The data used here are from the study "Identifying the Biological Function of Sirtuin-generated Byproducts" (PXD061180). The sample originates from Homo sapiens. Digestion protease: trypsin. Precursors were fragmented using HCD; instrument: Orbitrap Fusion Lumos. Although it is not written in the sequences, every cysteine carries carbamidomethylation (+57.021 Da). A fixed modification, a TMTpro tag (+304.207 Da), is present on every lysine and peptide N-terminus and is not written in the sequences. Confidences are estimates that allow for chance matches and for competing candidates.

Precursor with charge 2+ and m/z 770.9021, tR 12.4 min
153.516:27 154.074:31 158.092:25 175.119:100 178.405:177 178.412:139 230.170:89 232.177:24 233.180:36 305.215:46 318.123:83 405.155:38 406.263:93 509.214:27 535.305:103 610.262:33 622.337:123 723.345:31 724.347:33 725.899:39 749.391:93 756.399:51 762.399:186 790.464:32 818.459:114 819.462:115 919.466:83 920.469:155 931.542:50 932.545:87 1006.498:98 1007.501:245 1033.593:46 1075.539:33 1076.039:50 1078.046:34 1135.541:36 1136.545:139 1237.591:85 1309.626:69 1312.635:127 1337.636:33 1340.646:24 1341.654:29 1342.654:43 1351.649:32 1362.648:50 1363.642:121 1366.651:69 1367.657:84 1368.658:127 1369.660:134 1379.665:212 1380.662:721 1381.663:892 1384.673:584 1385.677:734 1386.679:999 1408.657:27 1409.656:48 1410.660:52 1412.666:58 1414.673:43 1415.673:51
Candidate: TESPVLTSSCR, 0.90
Mods: only the fixed ones
Molecular formula: C57[13C]7H110N16[15N]2O23S
Monoisotopic mass: 1539.7887 Da
Matched intensity: 15%
Bonds covered: 7 of 10
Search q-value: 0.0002
Protein: Protein unc-45 homolog A (UNC45A, Q9H3U1)
Position in protein: 654-664
Stretches of unproven order: P4-V5, S8-C10
Explained peaks: 158.092: y1-NH3, 175.119: y1, 305.215: cleaved tag, 318.123: y2-NH3, 405.155: y3-NH3, 406.263: b1, 509.214: y4, 535.305: b2, 610.262: y5, 622.337: b3, 723.345: y6, 790.464: a5, 818.459: b5, 819.462: b5 isotope, 919.466: y8, 931.542: b6, 1006.498: y9, 1135.541: y10